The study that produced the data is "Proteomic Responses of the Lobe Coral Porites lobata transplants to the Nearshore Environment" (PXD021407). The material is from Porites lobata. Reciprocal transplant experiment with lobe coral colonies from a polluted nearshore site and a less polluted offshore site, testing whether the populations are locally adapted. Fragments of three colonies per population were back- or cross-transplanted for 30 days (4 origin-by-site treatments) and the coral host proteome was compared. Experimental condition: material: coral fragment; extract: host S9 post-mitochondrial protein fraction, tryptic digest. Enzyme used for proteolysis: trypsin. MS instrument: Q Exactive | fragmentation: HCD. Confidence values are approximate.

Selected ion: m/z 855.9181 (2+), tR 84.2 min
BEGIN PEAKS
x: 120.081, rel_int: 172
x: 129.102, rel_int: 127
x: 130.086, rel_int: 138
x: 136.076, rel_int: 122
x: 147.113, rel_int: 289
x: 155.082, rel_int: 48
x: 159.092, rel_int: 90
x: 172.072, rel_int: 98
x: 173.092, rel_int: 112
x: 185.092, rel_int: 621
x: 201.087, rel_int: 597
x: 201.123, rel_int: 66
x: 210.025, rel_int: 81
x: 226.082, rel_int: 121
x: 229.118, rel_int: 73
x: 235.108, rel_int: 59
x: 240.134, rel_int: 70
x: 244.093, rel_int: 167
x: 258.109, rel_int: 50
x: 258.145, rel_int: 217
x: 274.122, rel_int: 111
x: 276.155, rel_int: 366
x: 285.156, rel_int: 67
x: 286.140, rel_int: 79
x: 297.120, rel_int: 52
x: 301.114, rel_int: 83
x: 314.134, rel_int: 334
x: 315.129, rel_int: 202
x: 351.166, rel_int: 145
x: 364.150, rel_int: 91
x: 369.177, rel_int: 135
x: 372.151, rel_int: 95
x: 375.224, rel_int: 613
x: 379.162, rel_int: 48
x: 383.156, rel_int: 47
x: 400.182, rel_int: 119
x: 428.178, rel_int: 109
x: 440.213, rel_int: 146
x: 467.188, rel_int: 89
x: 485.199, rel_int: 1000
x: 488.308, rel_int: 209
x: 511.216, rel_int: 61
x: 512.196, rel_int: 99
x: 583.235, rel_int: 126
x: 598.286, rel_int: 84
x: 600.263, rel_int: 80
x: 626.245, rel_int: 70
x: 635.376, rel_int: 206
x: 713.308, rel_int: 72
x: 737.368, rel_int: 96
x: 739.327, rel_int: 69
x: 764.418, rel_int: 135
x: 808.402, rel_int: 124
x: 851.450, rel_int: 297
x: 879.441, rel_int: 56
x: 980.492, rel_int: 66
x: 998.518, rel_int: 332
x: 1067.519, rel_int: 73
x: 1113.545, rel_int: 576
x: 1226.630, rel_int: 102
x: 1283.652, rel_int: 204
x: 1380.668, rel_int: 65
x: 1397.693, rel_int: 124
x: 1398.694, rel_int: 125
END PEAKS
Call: (ac)-AAENGLDFSEFIVEK [99%]
Formula: C77H115N17O27
Calculated monoisotopic mass: 1709.8148 Da
Intensity explained: 82%
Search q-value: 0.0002
Order taken from the database: A1-A2
Identified fragments:
120.081  Imm-F
129.102  y1-H2O
130.086  y1-NH3
147.113  y1
172.072  int(NG)
173.092  int(AE-CO)
185.092  b2
201.087  int(AE)
201.123  int(LD-CO)
226.082  int(EN-H2O)
229.118  int(LD)
235.108  int(FS)
244.093  int(EN)
258.145  y2-H2O
276.155  y2
285.156  int(NGL)
286.140  a3
297.120  int(AEN-H2O)
301.114  int(ENG)
314.134  b3
315.129  int(AEN)
364.150  int(FSE)
372.151  int(AENG)
375.224  y3
400.182  a4
428.178  b4
467.188  b5-H2O
485.199  b5
488.308  y4
511.216  int(FSEF)
598.286  b6
635.376  y5
713.308  b7
764.418  y6
851.450  y7
998.518  y8
1113.545  y9
1226.630  y10
1283.652  y11
1380.668  y12-NH3
1397.693  y12
1398.694  y12 iso1